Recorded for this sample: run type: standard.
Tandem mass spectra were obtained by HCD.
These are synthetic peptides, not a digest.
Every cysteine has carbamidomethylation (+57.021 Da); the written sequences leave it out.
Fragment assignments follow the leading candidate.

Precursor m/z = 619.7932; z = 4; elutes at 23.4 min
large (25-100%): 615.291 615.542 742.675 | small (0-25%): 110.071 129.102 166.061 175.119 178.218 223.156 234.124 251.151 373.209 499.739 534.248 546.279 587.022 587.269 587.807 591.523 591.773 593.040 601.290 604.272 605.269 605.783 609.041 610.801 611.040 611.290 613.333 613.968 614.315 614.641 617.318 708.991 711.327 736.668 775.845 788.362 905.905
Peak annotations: y1 +R at 175.12, y4 +FSH at 546.28, y5 +A at 617.32, y6++ +K at 373.21, y11++ at 711.33, y12++ +E at 775.85, y14++ +PY at 905.91, y14+++ at 604.27, y17+++ +GEK at 708.99, y18+++ +T at 742.68, y19+++ +H at 788.36, y19++++ at 591.52, b2 +IH at 251.15, a2 at 223.16, precursor-H2O++++ at 615.29, precursor-NH3++++ at 615.54, Imm-H at 110.07, y19++++ 13C at 591.77
Hits:
1) IHTGEKPYECNICEKAFSHR | high
Precursor neutral mass: 2475.144 Da